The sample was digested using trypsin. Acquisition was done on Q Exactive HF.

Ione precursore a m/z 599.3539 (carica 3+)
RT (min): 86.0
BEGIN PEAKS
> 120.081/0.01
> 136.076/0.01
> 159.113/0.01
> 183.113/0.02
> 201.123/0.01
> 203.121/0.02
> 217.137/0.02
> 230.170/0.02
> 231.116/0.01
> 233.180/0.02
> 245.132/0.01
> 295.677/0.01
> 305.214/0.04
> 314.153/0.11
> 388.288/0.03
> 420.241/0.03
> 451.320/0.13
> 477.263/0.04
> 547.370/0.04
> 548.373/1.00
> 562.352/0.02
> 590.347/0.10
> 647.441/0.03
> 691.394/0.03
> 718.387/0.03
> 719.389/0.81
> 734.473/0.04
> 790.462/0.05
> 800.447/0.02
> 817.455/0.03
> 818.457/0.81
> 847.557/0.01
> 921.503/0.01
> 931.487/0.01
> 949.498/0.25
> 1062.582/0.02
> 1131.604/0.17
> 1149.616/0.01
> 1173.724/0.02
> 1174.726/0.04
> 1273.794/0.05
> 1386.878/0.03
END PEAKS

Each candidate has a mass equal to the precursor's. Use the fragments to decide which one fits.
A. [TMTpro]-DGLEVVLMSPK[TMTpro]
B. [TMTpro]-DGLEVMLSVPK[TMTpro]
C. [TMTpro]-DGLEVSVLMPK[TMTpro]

Answer: B
b and y ions matched: 7 for A, 13 for B and 7 for C.

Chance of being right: 99%
Ions assigned: 451.32 = y1, 548.37 = y2, 647.44 = y3, 734.47 = y4, 847.56 = y5, 420.24 = b1, 477.26 = b2, 590.35 = b3, 719.39 = b4, 818.46 = b5, 949.50 = b6, 1062.58 = b7, 1149.62 = b8, 800.45 = b5-H2O, 931.49 = b6-H2O, 1131.60 = b8-H2O, 562.35 = a3, 691.39 = a4, 790.46 = a5, 921.50 = a6, 183.11 = internal LS-H2O, 201.12 = internal LS, 203.12 = internal VM-CO, 217.14 = internal ML-CO, 231.12 = internal VM, 245.13 = internal ML, 305.21 = tag ion